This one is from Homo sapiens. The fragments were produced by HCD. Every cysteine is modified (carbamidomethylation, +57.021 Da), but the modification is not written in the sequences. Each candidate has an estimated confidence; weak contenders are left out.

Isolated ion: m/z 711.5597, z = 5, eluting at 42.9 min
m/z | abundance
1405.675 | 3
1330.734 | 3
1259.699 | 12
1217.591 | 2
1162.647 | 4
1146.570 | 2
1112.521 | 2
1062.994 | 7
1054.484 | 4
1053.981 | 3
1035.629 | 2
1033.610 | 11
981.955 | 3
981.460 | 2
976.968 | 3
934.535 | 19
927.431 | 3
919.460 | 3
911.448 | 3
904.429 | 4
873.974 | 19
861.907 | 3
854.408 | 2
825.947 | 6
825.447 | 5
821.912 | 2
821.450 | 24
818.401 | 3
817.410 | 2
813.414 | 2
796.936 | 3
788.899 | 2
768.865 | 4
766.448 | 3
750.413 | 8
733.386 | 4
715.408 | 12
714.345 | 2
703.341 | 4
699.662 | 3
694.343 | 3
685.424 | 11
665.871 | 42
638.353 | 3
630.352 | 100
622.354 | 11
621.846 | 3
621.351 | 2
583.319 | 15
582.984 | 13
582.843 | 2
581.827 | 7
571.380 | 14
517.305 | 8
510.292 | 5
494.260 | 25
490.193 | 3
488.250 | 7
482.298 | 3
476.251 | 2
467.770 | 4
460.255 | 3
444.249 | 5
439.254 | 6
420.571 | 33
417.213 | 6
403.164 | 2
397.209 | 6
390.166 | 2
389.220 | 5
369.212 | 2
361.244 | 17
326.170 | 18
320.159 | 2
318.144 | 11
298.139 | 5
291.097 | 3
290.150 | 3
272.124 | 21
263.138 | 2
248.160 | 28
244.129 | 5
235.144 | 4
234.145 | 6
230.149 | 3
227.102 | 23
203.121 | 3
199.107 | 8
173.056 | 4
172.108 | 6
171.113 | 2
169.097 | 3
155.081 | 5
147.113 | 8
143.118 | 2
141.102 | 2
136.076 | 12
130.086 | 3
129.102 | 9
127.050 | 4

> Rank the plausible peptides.
GLSKM[Oxidation]EDPGSVLSTACGTPGYVAPEVLAQKPYSK
Assignment confidence: 0.99
Next best: n/a

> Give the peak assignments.
129.10 y1-H2O | 130.09 y1-NH3 | 136.08 imm. Y | 141.10 int(AP-CO) | 143.12 a2 | 147.11 y1 | 155.08 int(PG) | 169.10 int(AP) | 171.11 b2 | 199.11 y3++ | 227.10 int(PE) | 230.15 a3 | 234.15 y2 | 235.14 int(YV-CO) | 244.13 int(GSV) | 263.14 int(YV) | 298.14 int(APE) | 318.14 int(PGY) | 320.16 int(GYV) | 326.17 int(PEV) | 369.21 b4-NH3 | 389.22 int(KPY) | 397.21 y3 | 417.21 int(PGYV) | 420.57 y11+++ | 439.25 int(PEVL) | 444.25 y12+++ | 467.77 y8++ | 476.25 y4-H2O | 488.25 int(PGYVA) | 494.26 y4 | 510.29 int(PEVLA) | 517.31 y9++ | 581.83 y10++ | 582.98 y16+++ | 583.32 y16+++ isotope | 621.35 y11-H2O++ | 621.85 y11-NH3++ | 622.35 y5 | 630.35 y11++ | 638.35 int(PEVLAQ) | 665.87 y12++ | 715.41 y13++ | 733.39 y6-NH3 | 750.41 y6 | 796.94 y14++ | 821.45 y7 | 825.45 y15++ | 825.95 y15++ isotope | 873.97 y16++ | 934.54 y8 | 1033.61 y9 | 1053.98 b21-H2O++ | 1054.48 b21-H2O++ isotope | 1112.52 b22++ | 1162.65 y10 | 1259.70 y11 | 1330.73 y12

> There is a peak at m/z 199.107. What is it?
The peak at m/z 199.107 belongs to y3++, i.e. the last 3 residues (YSK), charge 2+.